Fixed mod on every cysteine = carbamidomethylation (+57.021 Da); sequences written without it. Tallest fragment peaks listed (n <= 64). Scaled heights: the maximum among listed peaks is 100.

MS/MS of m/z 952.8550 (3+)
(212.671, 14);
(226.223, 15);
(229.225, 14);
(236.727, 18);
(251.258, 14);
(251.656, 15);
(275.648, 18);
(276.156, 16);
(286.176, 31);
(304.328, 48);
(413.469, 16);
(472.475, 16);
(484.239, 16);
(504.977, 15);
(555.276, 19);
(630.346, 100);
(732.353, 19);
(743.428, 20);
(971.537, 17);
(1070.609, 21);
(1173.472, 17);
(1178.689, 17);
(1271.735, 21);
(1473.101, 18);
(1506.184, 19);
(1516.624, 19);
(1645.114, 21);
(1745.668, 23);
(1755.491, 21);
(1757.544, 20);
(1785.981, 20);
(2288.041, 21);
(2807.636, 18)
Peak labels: 276.156 y2 +EK, 630.346 y5 +PKE, 743.428 y6 +I, 971.537 y8 +VE, 1070.609 y9 +V, 1785.981 y16, 286.176 b3 +TAI, 484.239 b5-H2O, 555.276 b6-H2O
Proposed sequence: TAITDAAGVASLLTTAETVVVEIPKEEK (confidence 0.90)
Molecular formula: C125H214N30O45
Monoisotopic mass: 2855.5379 Da
Intensity explained: 36%
Bonds covered: 7 of 27
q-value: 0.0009
Neutral mass: 2855.543 Da

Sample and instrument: The digesting enzyme was trypsin. What were the spectra measured on? Q Exactive.